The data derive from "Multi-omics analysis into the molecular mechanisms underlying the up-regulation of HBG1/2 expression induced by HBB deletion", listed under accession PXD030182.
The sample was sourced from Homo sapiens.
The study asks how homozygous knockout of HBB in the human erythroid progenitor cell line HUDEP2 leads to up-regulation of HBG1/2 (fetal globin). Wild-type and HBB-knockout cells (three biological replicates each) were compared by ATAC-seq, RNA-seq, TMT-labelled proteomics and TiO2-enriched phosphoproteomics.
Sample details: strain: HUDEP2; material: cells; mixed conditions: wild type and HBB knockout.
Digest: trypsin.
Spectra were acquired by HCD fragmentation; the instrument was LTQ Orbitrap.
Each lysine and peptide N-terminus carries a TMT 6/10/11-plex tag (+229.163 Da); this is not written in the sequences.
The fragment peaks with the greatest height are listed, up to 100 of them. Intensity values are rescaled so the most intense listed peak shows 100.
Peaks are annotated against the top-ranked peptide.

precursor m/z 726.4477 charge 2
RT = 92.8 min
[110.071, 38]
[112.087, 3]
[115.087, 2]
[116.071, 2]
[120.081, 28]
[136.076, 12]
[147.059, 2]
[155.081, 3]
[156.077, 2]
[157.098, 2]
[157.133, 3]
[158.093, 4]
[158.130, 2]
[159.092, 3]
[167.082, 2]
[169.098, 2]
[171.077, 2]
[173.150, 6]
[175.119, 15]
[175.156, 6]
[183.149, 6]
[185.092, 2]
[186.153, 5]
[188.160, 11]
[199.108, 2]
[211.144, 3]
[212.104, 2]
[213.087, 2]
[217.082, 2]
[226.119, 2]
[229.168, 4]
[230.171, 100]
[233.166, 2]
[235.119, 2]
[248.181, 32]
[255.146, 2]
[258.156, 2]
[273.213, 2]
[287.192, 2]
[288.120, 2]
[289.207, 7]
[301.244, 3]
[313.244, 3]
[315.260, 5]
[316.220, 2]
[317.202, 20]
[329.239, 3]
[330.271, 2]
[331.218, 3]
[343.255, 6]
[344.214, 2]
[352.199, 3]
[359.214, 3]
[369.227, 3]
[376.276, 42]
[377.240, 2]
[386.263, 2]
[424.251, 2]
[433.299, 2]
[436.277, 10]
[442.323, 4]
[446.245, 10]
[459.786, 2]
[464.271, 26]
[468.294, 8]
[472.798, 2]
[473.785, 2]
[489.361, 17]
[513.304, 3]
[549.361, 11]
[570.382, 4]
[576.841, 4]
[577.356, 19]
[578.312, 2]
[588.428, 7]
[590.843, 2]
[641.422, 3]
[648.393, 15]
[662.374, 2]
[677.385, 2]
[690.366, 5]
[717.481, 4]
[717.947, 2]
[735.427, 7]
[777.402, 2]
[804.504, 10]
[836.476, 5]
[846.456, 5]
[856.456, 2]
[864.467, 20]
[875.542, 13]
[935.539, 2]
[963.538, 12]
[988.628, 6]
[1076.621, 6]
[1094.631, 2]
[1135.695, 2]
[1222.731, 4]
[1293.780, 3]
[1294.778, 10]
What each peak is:
120.081	Imm-F
217.082	SE internal
230.171	intact tag
288.120	ASE internal
289.207	a1
317.202	b1
376.276	y1
436.277	a2
464.271	b2
489.361	y2
549.361	a3
577.356	b3
588.428	y3
648.393	b4
735.427	b5
804.504	y5
836.476	a6
846.456	b6-H2O
864.467	b6
875.542	y6
935.539	a7
963.538	b7
988.628	y7
1076.621	b8
1135.695	y8
Interpretation: SFIASEVLK
Match confidence: 0.99
Mods: only the fixed ones
Molecular formula: C62[13C]8H116N12[15N]2O18
Matched intensity: 55%
Backbone bonds with an ion: 8 of 8
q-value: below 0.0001
Protein match: Centrosome-associated protein 350 (CEP350, Q5VT06)
Position in protein: 3023-3031
Measured neutral mass: 1450.881 Da
Order taken from the database: none